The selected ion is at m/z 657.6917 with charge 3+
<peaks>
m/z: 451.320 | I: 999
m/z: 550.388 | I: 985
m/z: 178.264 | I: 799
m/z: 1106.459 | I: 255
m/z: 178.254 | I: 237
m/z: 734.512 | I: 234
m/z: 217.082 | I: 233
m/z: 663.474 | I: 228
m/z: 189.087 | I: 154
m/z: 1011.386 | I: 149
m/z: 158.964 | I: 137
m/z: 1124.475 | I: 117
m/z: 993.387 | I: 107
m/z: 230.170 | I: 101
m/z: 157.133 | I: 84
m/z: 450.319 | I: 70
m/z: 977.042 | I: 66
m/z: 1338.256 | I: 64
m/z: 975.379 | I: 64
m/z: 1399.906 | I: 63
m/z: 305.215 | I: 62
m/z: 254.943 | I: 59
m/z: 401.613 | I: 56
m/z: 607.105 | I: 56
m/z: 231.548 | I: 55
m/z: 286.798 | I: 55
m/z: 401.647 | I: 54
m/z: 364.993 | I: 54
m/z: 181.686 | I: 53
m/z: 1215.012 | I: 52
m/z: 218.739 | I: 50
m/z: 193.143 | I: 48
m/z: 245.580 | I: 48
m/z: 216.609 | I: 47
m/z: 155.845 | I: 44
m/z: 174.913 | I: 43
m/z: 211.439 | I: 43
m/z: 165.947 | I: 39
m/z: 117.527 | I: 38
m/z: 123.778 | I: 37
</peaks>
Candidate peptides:
1. SETSGSFEDALLAIVK[TMTpro], 0.90
Calculated mass: 1970.0533 Da
Precursor mass error: -0.0 ppm
Protein match: Annexin A4 (Anxa4, P97429)
Species: Mus musculus
Measured neutral mass: 1970.053 Da
Residues whose order the peaks leave open: S1-E2, T3-A10
Peak assignments: a2 at 189.087; b2 at 217.082; tag ion at 305.215; y1 at 451.320; y2 at 550.388; y3 at 663.474; y4 at 734.512; b10-H2O at 993.387; b10 at 1011.386; b11-H2O at 1106.459; b11 at 1124.475

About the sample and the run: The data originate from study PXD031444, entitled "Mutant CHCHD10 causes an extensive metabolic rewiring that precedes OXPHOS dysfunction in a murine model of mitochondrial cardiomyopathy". Sampled organism(s): Mus musculus. The sample: material: heart. Enzyme: trypsin. Acquisition: HCD on Orbitrap Fusion Lumos.